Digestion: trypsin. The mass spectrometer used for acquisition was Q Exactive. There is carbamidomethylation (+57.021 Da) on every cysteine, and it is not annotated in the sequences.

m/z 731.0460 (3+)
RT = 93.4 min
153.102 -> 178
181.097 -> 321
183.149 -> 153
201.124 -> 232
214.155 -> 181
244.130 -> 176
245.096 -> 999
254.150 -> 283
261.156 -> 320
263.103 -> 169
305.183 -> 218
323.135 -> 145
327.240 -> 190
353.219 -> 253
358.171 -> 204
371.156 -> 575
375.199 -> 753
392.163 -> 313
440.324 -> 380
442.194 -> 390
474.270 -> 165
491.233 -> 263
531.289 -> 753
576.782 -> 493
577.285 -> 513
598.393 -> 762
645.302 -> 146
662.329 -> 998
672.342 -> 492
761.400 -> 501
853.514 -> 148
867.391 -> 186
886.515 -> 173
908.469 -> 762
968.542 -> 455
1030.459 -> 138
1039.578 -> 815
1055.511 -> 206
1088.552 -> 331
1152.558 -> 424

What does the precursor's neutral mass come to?
2190.116 Da = 3 × (m/z − 1.00728).

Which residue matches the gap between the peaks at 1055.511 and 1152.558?
The two peaks differ by 97.047; this matches proline (P), residue mass 97.053.

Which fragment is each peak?
mz,ion
261.156,y2+ +NK
375.199,y3+ +N
474.270,y4+ +V
531.289,y5+ +G
662.329,y6+ +M
761.400,y7+ +V
908.469,y8+ +F
1055.511,y9+ +M[Oxidation]
1152.558,y10+ +P
576.782,y10++
327.240,b3+ +KVV
440.324,b4+ +I
598.393,b6+ +SA
853.514,b9+ +PSA
968.542,b10+ +D
1039.578,b11+ +A
244.130,y2-NH3+
358.171,y3-NH3+
645.302,y6-NH3+
1088.552,y10-CH4SO+
201.124,internal IS
245.096,internal PM[Oxidation]
371.156,internal PSAD
392.163,internal PM[Oxidation]F
442.194,internal PSADA
491.233,internal PM[Oxidation]FV
577.285,y10++ M+1

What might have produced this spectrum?
KVVISAPSADAPM[Oxidation]FVMGVNNK (near certain)

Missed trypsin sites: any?
Cleavage was missed after K1, for a total of 1.